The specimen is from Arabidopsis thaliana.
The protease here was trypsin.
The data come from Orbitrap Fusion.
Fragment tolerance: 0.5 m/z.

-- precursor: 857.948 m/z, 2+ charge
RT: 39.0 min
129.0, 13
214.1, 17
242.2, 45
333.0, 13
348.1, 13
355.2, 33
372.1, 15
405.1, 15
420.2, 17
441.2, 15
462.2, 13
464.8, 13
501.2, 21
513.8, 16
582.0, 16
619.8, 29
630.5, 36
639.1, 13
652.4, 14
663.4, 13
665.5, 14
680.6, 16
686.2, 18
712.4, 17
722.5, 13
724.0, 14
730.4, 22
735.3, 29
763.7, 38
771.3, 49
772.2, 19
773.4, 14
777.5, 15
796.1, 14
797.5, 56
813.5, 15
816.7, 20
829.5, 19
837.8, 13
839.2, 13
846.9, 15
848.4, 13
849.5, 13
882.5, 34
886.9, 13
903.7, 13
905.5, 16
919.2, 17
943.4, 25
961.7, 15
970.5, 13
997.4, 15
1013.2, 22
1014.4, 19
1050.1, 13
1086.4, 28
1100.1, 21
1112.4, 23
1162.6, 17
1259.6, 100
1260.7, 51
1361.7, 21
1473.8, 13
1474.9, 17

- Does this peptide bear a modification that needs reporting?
  No modifications to list.

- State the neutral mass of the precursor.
  1713.881 Da [(m/z − 1.00728) × 2].

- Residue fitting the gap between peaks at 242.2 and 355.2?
  The gap amounts to 113.0; the matching residue is leucine or isoleucine (L/I) at residue mass 113.1.

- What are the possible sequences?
  LQITPEQGLTTADAEK
How sure: almost certain
Other contenders: n/a

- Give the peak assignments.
  y1-H2O+ = 129.0, a2+ = 214.1, b2+ = 242.2, b3+ = 355.2, y4+ = 462.2, y11++ = 582.0, y12++ = 630.5, b6-NH3+ = 665.5, y7+ = 735.3, y8+ = 848.4, y9+ = 905.5, y11+ = 1162.6, y12+ = 1259.6, y12+ 13C = 1260.7, y14+ = 1473.8